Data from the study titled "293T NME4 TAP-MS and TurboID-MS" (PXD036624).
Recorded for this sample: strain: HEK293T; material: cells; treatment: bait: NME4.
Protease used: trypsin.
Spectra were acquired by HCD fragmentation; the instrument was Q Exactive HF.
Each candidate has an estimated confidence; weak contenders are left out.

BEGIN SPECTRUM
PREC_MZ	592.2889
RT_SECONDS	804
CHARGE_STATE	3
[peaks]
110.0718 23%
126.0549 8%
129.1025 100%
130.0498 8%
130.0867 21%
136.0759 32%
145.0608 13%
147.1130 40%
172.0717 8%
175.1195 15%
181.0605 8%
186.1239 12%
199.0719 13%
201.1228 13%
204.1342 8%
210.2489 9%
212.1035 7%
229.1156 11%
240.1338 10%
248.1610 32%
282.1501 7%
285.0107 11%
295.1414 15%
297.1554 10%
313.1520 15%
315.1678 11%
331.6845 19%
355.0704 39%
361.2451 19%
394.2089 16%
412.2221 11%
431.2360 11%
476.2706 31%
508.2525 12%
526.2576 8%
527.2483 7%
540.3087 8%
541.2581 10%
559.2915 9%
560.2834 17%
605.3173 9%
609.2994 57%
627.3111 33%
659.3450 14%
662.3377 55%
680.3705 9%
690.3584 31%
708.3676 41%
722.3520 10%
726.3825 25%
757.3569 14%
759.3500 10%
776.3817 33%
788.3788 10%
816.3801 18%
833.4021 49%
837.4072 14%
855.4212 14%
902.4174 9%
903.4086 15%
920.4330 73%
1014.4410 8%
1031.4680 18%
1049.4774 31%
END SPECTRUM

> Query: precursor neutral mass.
1773.845 Da, from (m/z − 1.00728) × 3.

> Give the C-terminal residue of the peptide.
Lysine, symbol K.

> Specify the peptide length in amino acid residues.
18 amino acid residues.

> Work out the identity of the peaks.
[(147.11, "y1"), (248.16, "y2"), (361.25, "y3"), (476.27, "y4"), (605.32, "y5"), (662.34, "y6"), (776.38, "y7"), (833.40, "y8"), (920.43, "y9"), (1049.48, "y10"), (315.17, "b3"), (412.22, "b4"), (526.26, "b6"), (627.31, "b7"), (726.38, "b8"), (855.42, "b9"), (129.10, "y1-H2O"), (130.09, "y1-NH3"), (759.35, "y7-NH3"), (816.38, "y8-NH3"), (902.42, "y9-H2O"), (903.41, "y9-NH3"), (1031.47, "y10-H2O"), (297.16, "b3-H2O"), (394.21, "b4-H2O"), (508.25, "b6-H2O"), (609.30, "b7-H2O"), (708.37, "b8-H2O"), (837.41, "b9-H2O"), (145.06, "int(SG)"), (172.07, "int(GN)"), (186.12, "int(GK)"), (201.12, "int(TV)"), (212.10, "int(PGG)"), (313.15, "int(PGGT)")]

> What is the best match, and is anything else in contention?
EGKPGGTVESGNGEDLTK
Assignment confidence: high, 99%